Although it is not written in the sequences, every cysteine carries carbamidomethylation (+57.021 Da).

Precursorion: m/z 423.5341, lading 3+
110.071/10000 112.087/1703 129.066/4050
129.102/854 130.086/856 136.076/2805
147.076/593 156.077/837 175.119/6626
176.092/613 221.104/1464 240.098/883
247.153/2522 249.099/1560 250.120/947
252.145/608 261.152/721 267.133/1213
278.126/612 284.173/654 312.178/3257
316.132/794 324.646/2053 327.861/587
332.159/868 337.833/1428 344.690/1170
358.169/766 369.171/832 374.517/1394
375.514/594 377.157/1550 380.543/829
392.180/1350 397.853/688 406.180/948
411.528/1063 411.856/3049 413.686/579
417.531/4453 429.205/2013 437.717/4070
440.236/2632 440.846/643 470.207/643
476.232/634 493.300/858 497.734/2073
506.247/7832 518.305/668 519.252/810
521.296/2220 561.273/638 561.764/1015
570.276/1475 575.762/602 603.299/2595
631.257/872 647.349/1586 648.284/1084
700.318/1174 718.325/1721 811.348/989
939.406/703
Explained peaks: 110.07 is immonium H; 506.25 is y7 2+; 175.12 is y1; 417.53 is parent-H2O 3+; 437.72 is y6 2+; 312.18 is y2; 136.08 is immonium Y; 440.24 is y3; 603.30 is y4; 497.73 is y7-NH3 2+; 324.65 is b5-H2O 2+; 429.21 is y6-NH3 2+; 718.33 is y5; 112.09 is immonium R-NH3; 377.16 is b3-H2O; 570.28 is y8 2+; 337.83 is y7 3+; 267.13 is b4-H2O 2+; 700.32 is y5-H2O; 648.28 is b5-H2O; 561.76 is y8-NH3 2+; 811.35 is b6-H2O; 406.18 is b6-H2O 2+; 240.10 is b2-H2O; 939.41 is b7-H2O; 470.21 is b7-H2O 2+; 561.27 is y8-H2O 2+
Best candidate: EQHRDYQHR (confidence 99%)
Molecular formula: C52H77N21O17
Mass error: -0.1 ppm
Explained intensity: 63%
Bond coverage: 8 of 8
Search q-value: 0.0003
Observed mass: 1267.580 Da
Order not shown by the fragments: none

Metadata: Digestion enzyme: trypsin. How were the spectra acquired? On Orbitrap Exploris 480, using HCD.